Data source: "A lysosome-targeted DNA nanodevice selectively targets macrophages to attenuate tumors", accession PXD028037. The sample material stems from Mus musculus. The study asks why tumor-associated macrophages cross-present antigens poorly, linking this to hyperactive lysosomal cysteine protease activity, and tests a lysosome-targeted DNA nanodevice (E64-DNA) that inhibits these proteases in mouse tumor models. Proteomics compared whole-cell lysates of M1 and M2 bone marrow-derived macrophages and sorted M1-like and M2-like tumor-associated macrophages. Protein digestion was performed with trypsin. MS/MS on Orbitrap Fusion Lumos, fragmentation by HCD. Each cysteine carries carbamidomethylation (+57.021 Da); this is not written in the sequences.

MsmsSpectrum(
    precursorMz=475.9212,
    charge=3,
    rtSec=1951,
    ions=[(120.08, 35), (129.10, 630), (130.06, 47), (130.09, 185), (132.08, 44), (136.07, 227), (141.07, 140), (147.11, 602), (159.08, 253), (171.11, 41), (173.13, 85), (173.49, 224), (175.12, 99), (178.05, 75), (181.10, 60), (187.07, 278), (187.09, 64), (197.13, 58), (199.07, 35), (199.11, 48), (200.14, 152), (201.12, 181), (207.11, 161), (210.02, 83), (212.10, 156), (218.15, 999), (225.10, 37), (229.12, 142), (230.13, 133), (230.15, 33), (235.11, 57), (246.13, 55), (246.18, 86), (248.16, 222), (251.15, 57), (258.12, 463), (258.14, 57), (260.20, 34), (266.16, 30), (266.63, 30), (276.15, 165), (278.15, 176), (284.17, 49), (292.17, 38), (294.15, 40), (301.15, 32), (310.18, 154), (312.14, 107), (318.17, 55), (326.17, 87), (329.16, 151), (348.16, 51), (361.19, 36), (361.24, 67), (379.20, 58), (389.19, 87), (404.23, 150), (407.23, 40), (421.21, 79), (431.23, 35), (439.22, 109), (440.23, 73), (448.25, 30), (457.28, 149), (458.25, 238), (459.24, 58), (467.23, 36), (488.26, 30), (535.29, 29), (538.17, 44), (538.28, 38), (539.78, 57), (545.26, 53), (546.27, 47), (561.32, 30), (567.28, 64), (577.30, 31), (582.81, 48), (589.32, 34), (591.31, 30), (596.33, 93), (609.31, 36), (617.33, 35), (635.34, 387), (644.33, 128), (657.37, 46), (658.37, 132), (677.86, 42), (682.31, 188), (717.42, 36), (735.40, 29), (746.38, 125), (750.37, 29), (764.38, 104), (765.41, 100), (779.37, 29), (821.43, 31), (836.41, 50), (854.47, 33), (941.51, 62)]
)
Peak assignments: y1 +K = 147.11; y2 +V = 246.18; y3++ +V = 173.13; y5 +DE = 589.32; y6 +K = 717.42; y7 +H = 854.47; y8 +S = 941.51; y9++ +H = 539.78; y10++ +L = 596.33; y11++ +Y = 677.86; b2 +AY = 235.11; y1-H2O = 129.10; y1-NH3 = 130.09; b4-H2O = 467.23; a2 = 207.11; imm. Y = 136.07
Possible identities:
#1 AYLHSHKDEVVK (99%)
Mods: none | Error: +0.4 ppm | Bonds covered: 10 of 11 | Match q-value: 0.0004 | Order not shown by the fragments: D8-E9